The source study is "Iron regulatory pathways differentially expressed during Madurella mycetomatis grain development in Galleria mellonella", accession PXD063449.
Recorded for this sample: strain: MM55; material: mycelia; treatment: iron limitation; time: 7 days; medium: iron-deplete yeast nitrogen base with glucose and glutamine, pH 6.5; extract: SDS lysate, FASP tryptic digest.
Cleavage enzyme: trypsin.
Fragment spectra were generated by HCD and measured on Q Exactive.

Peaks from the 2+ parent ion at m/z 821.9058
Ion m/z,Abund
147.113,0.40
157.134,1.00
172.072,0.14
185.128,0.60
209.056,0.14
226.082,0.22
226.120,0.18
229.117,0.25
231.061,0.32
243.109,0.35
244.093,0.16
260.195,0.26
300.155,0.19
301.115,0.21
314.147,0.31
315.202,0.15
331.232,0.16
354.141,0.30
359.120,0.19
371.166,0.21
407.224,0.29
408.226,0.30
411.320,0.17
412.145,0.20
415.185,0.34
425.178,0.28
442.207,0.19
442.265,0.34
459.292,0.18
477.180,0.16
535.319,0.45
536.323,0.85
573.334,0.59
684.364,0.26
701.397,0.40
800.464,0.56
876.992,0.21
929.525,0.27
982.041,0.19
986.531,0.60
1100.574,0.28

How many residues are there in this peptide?
A total of 15 residues.

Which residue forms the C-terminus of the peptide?
Lysine (K).

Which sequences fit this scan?
ALDDQNGEVQNQAIK
Estimated confidence: 99%

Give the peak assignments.
ion	m/z
y1	147.113
a2	157.134
int. NG	172.072
b2	185.128
int. LD	229.117
int. DD	231.061
int. QN	243.109
int. DQ	244.093
y2	260.195
b3	300.155
int. NGE	301.115
int. NQA	314.147
y3	331.232
int. DDQ	359.120
int. QNQ	371.166
b4	415.185
int. QNQA	442.207
y4-NH3	442.265
y4	459.292
y5	573.334
y6-NH3	684.364
y6	701.397
y7	800.464
y9	986.531
y10	1100.574